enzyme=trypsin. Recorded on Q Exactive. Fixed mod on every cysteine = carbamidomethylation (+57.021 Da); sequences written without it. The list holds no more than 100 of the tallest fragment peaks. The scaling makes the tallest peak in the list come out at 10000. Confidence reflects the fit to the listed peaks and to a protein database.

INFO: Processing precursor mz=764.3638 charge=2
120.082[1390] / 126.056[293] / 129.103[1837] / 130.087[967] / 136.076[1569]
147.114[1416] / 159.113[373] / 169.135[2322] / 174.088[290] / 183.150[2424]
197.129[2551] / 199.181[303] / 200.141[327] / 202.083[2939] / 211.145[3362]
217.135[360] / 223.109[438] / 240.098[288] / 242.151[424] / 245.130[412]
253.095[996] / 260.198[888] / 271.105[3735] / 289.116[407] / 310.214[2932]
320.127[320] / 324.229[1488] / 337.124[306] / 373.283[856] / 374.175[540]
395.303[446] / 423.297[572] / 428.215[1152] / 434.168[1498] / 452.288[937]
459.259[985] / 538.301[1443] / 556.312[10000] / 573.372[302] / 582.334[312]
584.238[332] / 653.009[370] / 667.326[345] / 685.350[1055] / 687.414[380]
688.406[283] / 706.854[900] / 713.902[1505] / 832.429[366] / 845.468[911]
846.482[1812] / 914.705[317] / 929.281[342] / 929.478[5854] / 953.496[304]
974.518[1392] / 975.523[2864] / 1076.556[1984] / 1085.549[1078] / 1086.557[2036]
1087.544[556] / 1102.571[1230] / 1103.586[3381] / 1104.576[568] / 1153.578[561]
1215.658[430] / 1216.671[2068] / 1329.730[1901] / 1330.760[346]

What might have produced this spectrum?
1) NSSYFPFEPPAGSK, 99%

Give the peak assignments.
120.082 = immonium F, 129.103 = y1-H2O, 130.087 = y1-NH3, 136.076 = immonium Y, 147.114 = y1, 174.088 = a2, 202.083 = b2, 271.105 = b3-H2O, 289.116 = b3, 374.175 = int PFE, 434.168 = b4-H2O, 459.259 = y5, 538.301 = y6-H2O, 556.312 = y6, 685.350 = y7, 832.429 = y8, 929.478 = y9, 1076.556 = y10

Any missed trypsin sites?
Count: 0.